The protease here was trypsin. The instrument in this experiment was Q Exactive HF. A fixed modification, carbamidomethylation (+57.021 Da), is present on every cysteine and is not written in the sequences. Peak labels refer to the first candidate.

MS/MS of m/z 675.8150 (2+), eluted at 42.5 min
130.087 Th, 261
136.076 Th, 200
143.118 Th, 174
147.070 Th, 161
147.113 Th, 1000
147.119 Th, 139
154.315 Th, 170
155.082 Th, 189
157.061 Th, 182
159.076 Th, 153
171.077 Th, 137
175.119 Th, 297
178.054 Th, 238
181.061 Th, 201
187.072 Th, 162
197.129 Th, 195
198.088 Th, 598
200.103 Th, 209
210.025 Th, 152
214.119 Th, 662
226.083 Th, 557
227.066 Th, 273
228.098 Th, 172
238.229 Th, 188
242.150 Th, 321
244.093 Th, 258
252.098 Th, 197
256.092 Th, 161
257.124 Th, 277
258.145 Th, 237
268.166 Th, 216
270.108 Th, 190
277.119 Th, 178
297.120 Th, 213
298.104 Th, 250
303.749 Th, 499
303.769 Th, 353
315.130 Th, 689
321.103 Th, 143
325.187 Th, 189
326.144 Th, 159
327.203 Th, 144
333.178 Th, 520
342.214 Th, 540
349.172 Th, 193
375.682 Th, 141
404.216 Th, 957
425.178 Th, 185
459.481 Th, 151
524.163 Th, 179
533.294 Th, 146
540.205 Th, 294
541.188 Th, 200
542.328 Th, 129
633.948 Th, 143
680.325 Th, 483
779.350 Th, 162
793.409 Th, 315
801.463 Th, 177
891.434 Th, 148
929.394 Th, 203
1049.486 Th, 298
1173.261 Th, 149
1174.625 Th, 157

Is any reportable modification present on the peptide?
Negative.

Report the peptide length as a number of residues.
12 amino acid residues.

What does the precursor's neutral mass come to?
1349.615 Da, the result of (m/z minus 1.00728) times 2.

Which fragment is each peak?
y1 +K (147.113) | y3 +GE (333.178) | y4 +A (404.216) | y6 +FE (680.325) | y7 +L (793.409) | b2 +QD (244.093) | b3 +A (315.130) | y1-NH3 (130.087) | y2-H2O (258.145) | b2-H2O (226.083) | b2-NH3 (227.066) | b3-H2O (297.120) | b3-NH3 (298.104) | b4-H2O (425.178) | b5-H2O (540.205) | b5-NH3 (541.188) | b8-H2O (929.394) | internal DA-CO (159.076) | internal DA (187.072) | internal AQ (200.103) | internal FE (277.119)

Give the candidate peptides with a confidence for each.
#1 QDAQDLFEAGEK, 99%